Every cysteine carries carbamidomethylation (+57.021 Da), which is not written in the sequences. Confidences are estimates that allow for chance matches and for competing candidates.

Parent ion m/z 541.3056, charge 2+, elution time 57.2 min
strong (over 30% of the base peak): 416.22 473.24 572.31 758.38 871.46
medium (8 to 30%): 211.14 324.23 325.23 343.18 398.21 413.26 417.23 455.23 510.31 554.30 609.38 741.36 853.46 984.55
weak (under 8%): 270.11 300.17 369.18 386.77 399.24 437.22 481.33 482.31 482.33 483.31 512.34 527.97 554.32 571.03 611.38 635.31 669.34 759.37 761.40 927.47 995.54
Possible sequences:
1. PLLWVGPDGK (0.99)
Mods: none | Theoretical neutral mass: 1080.5968 Da | Mass error: -0.1 ppm | Matched intensity: 85% | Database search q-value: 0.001 | Neutral mass: 1080.597 Da
Peak labels: 211.14 is b(2), 270.11 is internal GPD, 324.23 is b(3), 343.18 is internal WVG, 369.18 is internal VGPD, 398.21 is y(4)-H2O, 413.26 is internal LLW, 416.22 is y(4), 455.23 is y(5)-H2O, 473.24 is y(5), 482.31 is a(4), 510.31 is b(4), 554.30 is y(6)-H2O, 572.31 is y(6), 609.38 is b(5), 741.36 is y(7)-NH3, 758.38 is y(7), 853.46 is y(8)-H2O, 871.46 is y(8), 984.55 is y(9)

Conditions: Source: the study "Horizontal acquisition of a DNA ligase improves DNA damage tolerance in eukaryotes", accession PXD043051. The sample was taken from Adineta vaga. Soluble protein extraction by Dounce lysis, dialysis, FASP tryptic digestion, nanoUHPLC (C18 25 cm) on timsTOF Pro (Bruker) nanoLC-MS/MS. Conditions of this sample: material: whole animal soluble protein extract. The peptides result from digestion with trypsin. The mass spectrometer used for acquisition was timsTOF Pro.